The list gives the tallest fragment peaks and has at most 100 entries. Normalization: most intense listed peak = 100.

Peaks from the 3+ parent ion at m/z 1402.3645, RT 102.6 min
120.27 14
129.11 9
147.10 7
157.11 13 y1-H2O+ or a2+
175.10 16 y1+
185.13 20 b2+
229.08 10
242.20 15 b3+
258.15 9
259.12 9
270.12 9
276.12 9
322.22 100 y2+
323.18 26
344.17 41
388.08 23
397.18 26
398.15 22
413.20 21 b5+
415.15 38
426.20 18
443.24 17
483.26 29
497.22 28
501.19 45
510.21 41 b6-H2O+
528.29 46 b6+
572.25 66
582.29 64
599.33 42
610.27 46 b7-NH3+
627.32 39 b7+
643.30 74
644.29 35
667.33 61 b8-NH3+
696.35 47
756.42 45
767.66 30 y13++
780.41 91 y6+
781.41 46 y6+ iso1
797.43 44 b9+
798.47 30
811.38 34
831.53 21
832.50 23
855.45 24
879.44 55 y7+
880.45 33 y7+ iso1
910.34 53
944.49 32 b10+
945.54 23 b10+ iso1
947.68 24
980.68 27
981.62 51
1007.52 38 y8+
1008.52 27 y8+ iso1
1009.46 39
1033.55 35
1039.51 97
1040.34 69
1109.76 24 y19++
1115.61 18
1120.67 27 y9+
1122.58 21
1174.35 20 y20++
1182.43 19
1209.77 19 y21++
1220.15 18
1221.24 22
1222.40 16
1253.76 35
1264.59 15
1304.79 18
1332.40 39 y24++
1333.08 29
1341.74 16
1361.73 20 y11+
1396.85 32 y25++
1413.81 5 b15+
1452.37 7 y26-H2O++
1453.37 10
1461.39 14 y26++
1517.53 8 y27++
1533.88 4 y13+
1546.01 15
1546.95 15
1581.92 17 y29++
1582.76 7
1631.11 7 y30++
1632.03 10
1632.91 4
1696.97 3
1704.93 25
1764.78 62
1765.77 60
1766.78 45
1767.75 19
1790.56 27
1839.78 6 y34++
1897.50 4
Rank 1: LAGGNDVGIFVAGIQ[Deamidated]EGTSAEQEGLQEGDQILKVNTQDFR (0.30); or LAGGNDVGIFVAGIQEGTSAEQEGLQ[Deamidated]EGDQILKVNTQDFR (0.30); or LAGGNDVGIFVAGIQEGTSAEQ[Deamidated]EGLQEGDQILKVNTQDFR (0.15); or LAGGNDVGIFVAGIQEGTSAEQEGLQEGDQ[Deamidated]ILKVNTQDFR (0.05)
Measured neutral mass: 4204.072 Da

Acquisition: Material from Mus musculus was analysed. Recorded for this sample: strain: TX1072 female embryonic stem cell line or derived clone; material: embryonic stem cell nuclear extract; extract: anti-FLAG immunoprecipitation, on-bead digest. The sample was digested using trypsin. Precursors were fragmented using HCD; instrument: Orbitrap Fusion. Fragment masses are of low resolution, good to about 0.5 m/z.